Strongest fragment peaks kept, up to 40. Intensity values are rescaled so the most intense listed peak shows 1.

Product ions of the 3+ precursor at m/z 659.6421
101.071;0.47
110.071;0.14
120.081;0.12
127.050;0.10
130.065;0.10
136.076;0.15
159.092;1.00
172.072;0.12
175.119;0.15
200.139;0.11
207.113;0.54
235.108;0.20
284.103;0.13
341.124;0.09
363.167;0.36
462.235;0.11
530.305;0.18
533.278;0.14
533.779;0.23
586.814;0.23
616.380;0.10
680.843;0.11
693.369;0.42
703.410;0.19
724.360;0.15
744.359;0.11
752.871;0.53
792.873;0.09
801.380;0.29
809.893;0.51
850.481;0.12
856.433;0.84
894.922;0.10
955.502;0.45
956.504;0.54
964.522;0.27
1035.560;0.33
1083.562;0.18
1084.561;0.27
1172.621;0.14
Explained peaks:
175.12  y1
616.38  y5
703.41  y6
850.48  y7
964.52  y8
1035.56  y9
1172.62  y10
586.81  y10(2+)
680.84  y12(2+)
724.36  y13(2+)
752.87  y14(2+)
809.89  y15(2+)
744.36  y14-17(2+)
801.38  y15-17(2+)
341.12  b3-18
172.07  internal NG
207.11  internal FS-28
235.11  internal FS
110.07  immonium H
120.08  immonium F
159.09  immonium W
Best hit: GDWNGSGMHANFSNTILR, 99%
Formula: C84H125N27O27S
Calculated mass: 1975.8959 Da
Precursor error: +4.3 ppm
Intensity explained: 52%
Cleavages seen: 11 of 17
Observed mass: 1975.904 Da
Order not shown by the fragments: G1-W3, G7-M8, N14-L17

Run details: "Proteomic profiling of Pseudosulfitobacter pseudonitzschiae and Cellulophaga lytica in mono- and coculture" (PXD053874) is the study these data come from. The study's record names Cellulophaga lytica and Pseudosulfitobacter pseudonitzschiae. Experimental condition: material: cells from agar colonies; medium: RMAR agar (1.2% agar). The enzyme used for digestion was trypsin. Instrument: Orbitrap Exploris 480 (fragmentation by HCD).